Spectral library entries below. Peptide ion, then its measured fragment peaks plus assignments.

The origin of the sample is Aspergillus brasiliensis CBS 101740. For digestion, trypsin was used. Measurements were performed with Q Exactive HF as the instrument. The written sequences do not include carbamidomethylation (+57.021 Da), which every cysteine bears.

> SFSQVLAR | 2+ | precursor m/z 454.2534
70.0656 12
71.1339 2
72.0813 12 imm(V)
81.7874 2
84.0450 6 imm(Q-NH3)
84.0811 5
84.6481 2
86.0968 41 imm(L/I)
87.0559 3
96.1086 3
101.0715 5 imm(Q)
102.0553 4
105.0661 3
110.0715 4
115.0870 7
120.0807 29 imm(F)
127.3601 3
129.1021 13
130.0859 4
136.0755 13
143.0819 3
143.2189 2
147.1124 7
159.0921 3
162.0912 5
164.1782 3
173.1278 5
175.1186 20 y1
185.1648 2
187.1438 3
199.1806 9
201.1229 4
207.1123 100 a2
214.7556 3
216.0975 13 internal SQ
223.1068 3
235.1069 20 b2
246.1552 6 y2
258.1439 4
265.1164 3
301.6363 3
302.5801 6
305.1711 4
315.1668 6 internal SQV
322.1371 3 b3
328.6937 3
342.2111 3 y3-NH3
359.2420 11 y3
360.9138 3
378.9224 2
391.7623 3
401.7326 3 y7-H2O^2
458.3080 21 y4
466.2485 3
569.3383 6 y5-NH3
586.3670 9 y5
656.3603 3
673.3978 47 y6
680.3469 3
Confidence: 99%

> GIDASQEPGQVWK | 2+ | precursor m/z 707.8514
107.7507 14
120.0805 23
129.1019 52 y1-H2O
130.0865 18 y1-NH3
143.1180 62 a2
147.1124 24 y1
159.0904 12 imm(W)
171.1125 30 b2
175.1186 10
201.1239 14
209.3806 12
216.0981 26 internal SQ
283.1389 23 internal PGQ
286.1394 67 b3
298.3406 11
302.5685 25
333.1923 27 y2
383.1881 11
398.0490 12
623.7550 11
698.3260 16
714.3921 100 y6
827.6215 12
843.4323 20 y7
919.4851 12
954.4773 17
1058.5146 17
Confidence: 99%